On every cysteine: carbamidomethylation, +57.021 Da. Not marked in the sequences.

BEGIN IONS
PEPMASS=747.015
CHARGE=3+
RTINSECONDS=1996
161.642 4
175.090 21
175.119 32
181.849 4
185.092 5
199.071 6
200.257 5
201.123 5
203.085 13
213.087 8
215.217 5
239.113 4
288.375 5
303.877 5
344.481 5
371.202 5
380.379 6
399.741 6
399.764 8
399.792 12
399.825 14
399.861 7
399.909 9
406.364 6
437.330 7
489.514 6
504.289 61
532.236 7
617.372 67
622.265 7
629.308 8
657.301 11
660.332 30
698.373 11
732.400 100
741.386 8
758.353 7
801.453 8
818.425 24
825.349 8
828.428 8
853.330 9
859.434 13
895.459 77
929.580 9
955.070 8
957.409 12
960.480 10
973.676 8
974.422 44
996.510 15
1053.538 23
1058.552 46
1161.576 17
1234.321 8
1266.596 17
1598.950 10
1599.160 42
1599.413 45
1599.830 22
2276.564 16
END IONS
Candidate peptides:
1. GLYGEHTESPDGTYDISNKR, very strong, 99%
PTMs: none | Elemental formula: C95H143N27O36 | Share of listed intensity explained: 46% | Observed mass: 2238.023 Da | Residues the ladder does not order: G1-H6, E8-S9, P10-D11, S17-K19
Fragment matches:
- y1+, 175.119
- internal-SP, 185.092
- internal-IS, 201.123
- internal-PD, 213.087
- internal-HT, 239.113
- y4+, 504.289
- y5+, 617.372
- b12++, 622.265
- a6+, 629.308
- b6+, 657.301
- y6+, 732.400
- b7+, 758.353
- y7+, 895.459
- b9+, 974.422
- y8+, 996.510
- y9+, 1053.538

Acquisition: Sample species: Schistosoma mansoni. The study maps the proteins of the esophagus and gut of adult Schistosoma mansoni to find vaccine candidates targeted by protective immunity. Dissected esophageal fragments and male heads were compared by shotgun proteomics with the posterior third of the male body, used as a reference proteome for relative quantification. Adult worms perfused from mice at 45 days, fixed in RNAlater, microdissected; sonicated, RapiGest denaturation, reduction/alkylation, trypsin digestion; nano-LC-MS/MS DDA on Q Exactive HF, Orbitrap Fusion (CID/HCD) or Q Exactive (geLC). Experimental condition: material: esophageal fragment; time: adult, 45 days after mouse infection. For digestion, trypsin was used.